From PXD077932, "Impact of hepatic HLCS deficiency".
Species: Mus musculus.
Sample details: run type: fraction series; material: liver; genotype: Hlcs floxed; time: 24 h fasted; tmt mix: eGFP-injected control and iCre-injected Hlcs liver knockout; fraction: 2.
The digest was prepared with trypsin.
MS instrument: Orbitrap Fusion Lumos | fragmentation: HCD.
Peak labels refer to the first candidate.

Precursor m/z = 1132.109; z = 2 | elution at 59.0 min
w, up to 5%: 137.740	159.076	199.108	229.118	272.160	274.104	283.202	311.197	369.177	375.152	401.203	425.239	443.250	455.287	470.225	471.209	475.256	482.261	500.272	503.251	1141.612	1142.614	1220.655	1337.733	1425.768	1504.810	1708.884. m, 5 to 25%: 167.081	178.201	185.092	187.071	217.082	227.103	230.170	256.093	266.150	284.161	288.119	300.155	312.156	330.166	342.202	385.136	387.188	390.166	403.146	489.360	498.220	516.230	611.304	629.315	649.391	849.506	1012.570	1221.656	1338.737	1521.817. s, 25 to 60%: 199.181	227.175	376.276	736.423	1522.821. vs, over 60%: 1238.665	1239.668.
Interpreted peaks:
y1	376.276
y2	489.360
y3	649.391
y4	736.423
y5	849.506
y6	1012.570
y7	1141.612
y8	1238.665
y9	1337.733
y11	1521.817
b2	227.175
b4	455.287
y8-H2O	1220.655
a2	199.181
internal TG	159.076
internal PS-H2O	167.081
internal PS	185.092
internal GE	187.071
internal EP-CO	199.108
internal DT	217.082
internal EP	227.103
internal ID	229.118
internal DTG-H2O	256.093
internal PSV-H2O	266.150
internal DTG	274.104
internal PSV	284.161
internal TGE	288.119
internal IDT-H2O	312.156
internal IDT	330.166
internal LID	342.202
internal IDTG	387.188
internal PEY	390.166
internal DTGE	403.146
internal LIDT	443.250
internal PEYI	503.251
intact tag	230.170
y7 13C	1142.614
y8-H2O 13C	1221.656
y8 13C	1239.668
Rank 1: ILIDTGEPSVPEYISC(+57.02)LK(+229.16) (confidence 99%)
Modifications: carbamidomethylation on C16 and a TMT 6/10/11-plex tag on K18 | Chemical formula: C99[13C]4H168N21[15N]O32S | Calculated monoisotopic mass: 2262.2020 Da | Cleavages seen: 12 of 17 | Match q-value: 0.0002 | From protein: Endoribonuclease LACTB2 (Lactb2, Q99KR3) | Position in protein: 43-60 | Precursor neutral mass: 2262.203 Da